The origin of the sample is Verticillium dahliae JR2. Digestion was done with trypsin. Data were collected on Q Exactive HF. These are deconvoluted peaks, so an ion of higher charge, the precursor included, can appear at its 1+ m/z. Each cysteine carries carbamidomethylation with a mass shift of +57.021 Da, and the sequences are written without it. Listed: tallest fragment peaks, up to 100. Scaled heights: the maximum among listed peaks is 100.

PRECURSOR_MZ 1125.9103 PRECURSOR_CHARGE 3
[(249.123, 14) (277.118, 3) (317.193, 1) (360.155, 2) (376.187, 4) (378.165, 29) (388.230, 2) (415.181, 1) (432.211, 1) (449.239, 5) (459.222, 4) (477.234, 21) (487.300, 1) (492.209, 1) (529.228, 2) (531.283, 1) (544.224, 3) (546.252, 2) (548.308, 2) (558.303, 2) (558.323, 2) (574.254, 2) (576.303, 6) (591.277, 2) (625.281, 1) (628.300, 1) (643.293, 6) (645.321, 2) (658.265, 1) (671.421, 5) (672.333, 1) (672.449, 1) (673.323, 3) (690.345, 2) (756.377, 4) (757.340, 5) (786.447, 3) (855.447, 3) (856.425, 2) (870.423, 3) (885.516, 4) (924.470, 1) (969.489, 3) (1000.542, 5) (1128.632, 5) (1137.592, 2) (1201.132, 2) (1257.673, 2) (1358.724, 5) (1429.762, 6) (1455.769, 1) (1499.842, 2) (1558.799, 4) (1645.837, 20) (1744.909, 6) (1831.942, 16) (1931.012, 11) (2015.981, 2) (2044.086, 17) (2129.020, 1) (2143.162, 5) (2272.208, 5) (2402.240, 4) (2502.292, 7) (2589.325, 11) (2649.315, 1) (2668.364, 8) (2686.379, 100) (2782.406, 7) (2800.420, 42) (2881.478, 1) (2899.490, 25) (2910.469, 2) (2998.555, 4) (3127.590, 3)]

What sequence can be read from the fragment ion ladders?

Since the precursor at m/z 1125.9103 has charge 3+, its neutral mass is 3374.709 Da.

Series: y; read from: C-terminus; start: water plus a proton (19.018):
y 317.193: +298.175 = a gap of unknown composition
y 388.230: +71.037 = A
y 487.300: +99.070 = V
y 671.421: +184.121 = a mass that would fit A + L/I
y 786.447: +115.026 = D
y 885.516: +99.069 = V
y 1000.542: +115.026 = D
y 1128.632: +128.090 = K
y 1257.673: +129.041 = E
y 1358.724: +101.051 = T
y 1429.762: +71.038 = A
y 1558.799: +129.037 = E
y 1645.837: +87.038 = S
y 1744.909: +99.072 = V
y 1831.942: +87.033 = S
y 1931.012: +99.070 = V
y 2044.086: +113.074 = L/I
y 2143.162: +99.076 = V
y 2272.208: +129.046 = E
y 2502.292: +230.084 = a mass that would fit E + T
y 2589.325: +87.033 = S
y 2686.379: +97.054 = P
y 2800.420: +114.041 = N
y 2899.490: +99.070 = V
y 2998.555: +99.065 = V
y 3127.590: +129.035 = E
The whole peptide (MH+) lies 248.13 above the last y ion, matching a mass that would fit F + T

From a start of one proton (1.007), the b ions read from the N-terminal end:
b2 249.123: +248.116 = a mass that would fit F + T
b3 378.165: +129.042 = E
b4 477.234: +99.069 = V
b5 576.303: +99.069 = V
b6 690.345: +114.042 = N

Sequence with mass gaps: [248.116 Da]EVVNPS[230.084 Da]EVLVSVSEATEKDVD[184.121 Da]VA[298.175 Da]. Any L could be I.

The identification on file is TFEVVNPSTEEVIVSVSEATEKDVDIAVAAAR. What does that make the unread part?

Gap 248.116 -> TF (248.116)
Gap 230.084 -> TE (230.090)
Gap 184.121 -> IA (184.121)
Gap 298.175 -> AAR (298.175)
Its calculated mass is 3374.709 Da, and the precursor gives 3374.709.

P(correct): 99%
Identified fragments: 2686.379: y26, 2800.420: y27, 378.165: b3, 2899.490: y28, 477.234: b4, 1645.837: y16, 2044.086: y20, 1831.942: y18, 249.123: b2, 1931.012: y19, 2589.325: y25, 2668.364: y26-H2O, 2782.406: y27-H2O, 2502.292: y24, 1429.762: y14, 643.293: internal PSTEEV, 1744.909: y17, 576.303: b5, 671.421: y7, 1358.724: y13, 2143.162: y21, 449.239: a4, 1128.632: y11, 1000.542: y10, 2272.208: y22, 885.516: y9, 459.222: b4-H2O, 1558.799: y15, 376.187: internal FEV, 2998.555: y29, 3127.590: y30, 277.118: internal FE, 673.323: b6-NH3, 544.224: internal PSTEE, 786.447: y8, 388.230: y4, 1201.132: y23(2+), 690.345: b6, 548.308: a5, 856.425: b8-H2O, 1257.673: y12, 360.155: b3-H2O, 2881.478: y28-H2O, 487.300: y5, 317.193: y3, 415.181: internal PSTE, 672.333: b6-H2O